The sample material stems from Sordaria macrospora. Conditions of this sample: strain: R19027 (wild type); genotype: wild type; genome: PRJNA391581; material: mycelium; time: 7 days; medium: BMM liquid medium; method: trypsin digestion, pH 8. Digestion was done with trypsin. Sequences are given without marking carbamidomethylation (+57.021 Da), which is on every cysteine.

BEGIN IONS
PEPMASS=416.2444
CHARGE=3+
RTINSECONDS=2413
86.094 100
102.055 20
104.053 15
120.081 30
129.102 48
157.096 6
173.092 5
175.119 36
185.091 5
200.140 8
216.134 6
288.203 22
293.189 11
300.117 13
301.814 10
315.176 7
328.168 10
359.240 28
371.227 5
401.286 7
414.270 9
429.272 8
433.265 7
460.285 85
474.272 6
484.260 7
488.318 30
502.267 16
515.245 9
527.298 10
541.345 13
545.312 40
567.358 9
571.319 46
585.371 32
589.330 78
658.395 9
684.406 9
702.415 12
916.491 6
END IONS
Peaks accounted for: 175.119 -> y1, 288.203 -> y2, 359.240 -> y3, 460.285 -> y4, 589.330 -> y5, 702.415 -> y6, 200.140 -> b2, 414.270 -> b4, 545.312 -> b5, 658.395 -> b6, 571.319 -> y5-H2O, 684.406 -> y6-H2O, 916.491 -> y8-H2O, 527.298 -> b5-H2O, 173.092 -> int. TA, 474.272 -> int. KLTM, 86.094 -> immonium L/I, 102.055 -> immonium E, 104.053 -> immonium M
Ranked matches:
- AKLTMIETALR - 99%
Share of listed intensity explained: 65%
Cleavages seen: 8 of 10
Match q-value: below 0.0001
Source protein: NADP-dependent oxidoreductase domain-containing protein (SMACR_09251, A0A8S8ZJJ8)
Position in protein: 297-307
Species: Sordaria macrospora
Residues whose order the peaks leave open: A1-K2, L3-T4